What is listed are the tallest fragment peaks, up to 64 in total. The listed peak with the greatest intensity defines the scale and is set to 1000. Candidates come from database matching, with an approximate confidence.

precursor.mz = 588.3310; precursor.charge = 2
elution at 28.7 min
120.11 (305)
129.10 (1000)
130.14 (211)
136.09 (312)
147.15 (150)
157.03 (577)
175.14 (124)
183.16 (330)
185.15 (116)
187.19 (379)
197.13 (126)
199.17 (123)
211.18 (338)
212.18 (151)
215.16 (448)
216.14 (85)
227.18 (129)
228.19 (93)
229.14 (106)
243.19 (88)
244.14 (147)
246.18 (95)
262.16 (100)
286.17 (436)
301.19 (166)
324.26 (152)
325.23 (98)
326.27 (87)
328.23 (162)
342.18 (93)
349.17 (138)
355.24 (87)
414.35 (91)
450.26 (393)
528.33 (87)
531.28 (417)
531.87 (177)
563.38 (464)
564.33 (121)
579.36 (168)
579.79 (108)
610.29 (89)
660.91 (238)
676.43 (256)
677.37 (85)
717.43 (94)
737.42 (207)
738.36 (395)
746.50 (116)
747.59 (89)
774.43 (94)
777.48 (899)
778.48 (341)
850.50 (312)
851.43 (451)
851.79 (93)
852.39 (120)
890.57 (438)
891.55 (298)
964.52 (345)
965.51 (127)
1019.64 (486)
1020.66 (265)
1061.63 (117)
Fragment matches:
  147.15 y1 +K
  262.16 y2 +D
  349.17 y3 +S
  450.26 y4 +T
  563.38 y5 +L
  676.43 y6 +I
  777.48 y7 +T
  890.57 y8 +I
  1019.64 y9 +E
  157.03 b2 +GV
  286.17 b3 +E
  244.14 y2-H2O
  129.10 a2
  579.36 parent-H2O++
  564.33 y5 isotope
  677.37 y6 isotope
  778.48 y7 isotope
  891.55 y8 isotope
  1020.66 y9 isotope
Top hit: GVEITILTSDK [0.99]
Modified residues: none
Formula: C51H90N12O19
Precursor mass error: +2.5 ppm
Intensity explained: 45%
Bond coverage: 9 of 10
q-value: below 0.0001
Protein match: Transcriptional regulator, TrmB (Nmar_0114, A9A153)
Protein positions: 168-178
Protein's organism: Nitrosopumilus maritimus
Observed mass: 1174.647 Da
Stretches of unproven order: G1-V2

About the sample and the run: In terms of species, the sample is from Nitrosopumilus maritimus SCM1. Recorded for this sample: strain: SCM1; material: whole cells; medium: trace metal clean medium with 1 mM ammonia. The proteins underwent trypsin digestion. Tandem mass spectra were obtained on Orbitrap Fusion. Fragment m/z values are accurate only to about 0.5.